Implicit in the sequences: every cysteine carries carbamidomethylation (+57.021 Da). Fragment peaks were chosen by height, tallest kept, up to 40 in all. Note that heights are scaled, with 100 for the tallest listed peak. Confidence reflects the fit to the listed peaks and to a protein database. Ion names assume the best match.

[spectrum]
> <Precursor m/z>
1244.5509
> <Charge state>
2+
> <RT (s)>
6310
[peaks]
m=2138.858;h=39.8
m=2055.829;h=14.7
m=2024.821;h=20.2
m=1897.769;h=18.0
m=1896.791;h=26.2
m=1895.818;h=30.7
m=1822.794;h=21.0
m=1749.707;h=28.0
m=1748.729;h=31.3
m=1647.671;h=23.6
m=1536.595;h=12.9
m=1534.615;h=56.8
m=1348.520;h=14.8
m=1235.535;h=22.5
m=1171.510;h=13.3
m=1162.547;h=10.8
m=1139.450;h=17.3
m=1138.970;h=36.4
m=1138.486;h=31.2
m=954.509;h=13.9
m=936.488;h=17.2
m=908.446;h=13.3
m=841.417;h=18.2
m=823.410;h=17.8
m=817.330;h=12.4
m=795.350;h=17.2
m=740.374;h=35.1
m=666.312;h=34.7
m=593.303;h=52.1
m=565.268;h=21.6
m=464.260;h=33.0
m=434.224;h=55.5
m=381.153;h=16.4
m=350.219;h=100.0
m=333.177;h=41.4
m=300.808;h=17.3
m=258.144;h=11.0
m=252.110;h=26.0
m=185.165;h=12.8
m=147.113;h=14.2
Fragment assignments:
147.113,y1 +K
333.177,y3 +GE
434.224,y4 +T
565.268,y5 +M
666.312,y6 +T
795.350,y7 +E
908.446,y8 +L
1348.520,y11 +ECE(na)
1534.615,y13 +GE
1647.671,y14 +L
1748.729,y15 +T
1895.818,y16 +F
2024.821,y17 +E
2138.858,y18 +N
1138.486,y19²⁺ +H
350.219,b3 +VIH
464.260,b4 +N
593.303,b5 +E
740.374,b6 +F
841.417,b7 +T
954.509,b8 +L
1822.794,b15
1171.510,b20²⁺
258.144,y2-H2O
823.410,b7-H2O
936.488,b8-H2O
185.165,a2
1235.535,parent-H2O²⁺
252.110,internal-HN
381.153,internal-HNE
Best hit: VIHNEFTLGEECELETMTGEK and a sodium ion in place of a proton (+21.982 Da), position not fixed by the fragments [fairly confident]
Protein match: Fatty acid-binding protein, liver (Fabp1, P02692)
Location: 58-78
Species: Rattus norvegicus
Precursor neutral mass: 2487.087 Da

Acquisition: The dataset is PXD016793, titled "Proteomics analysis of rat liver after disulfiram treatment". Sample species: Rattus norvegicus. Sample conditions: strain: Sprague-Dawley; material: liver; treatment: none (standard diet alone); dose: 0 mg/kg body weight; medium: standard diet; time: 12 weeks. Digestion was done with trypsin. Run on Q Exactive, fragmented with HCD.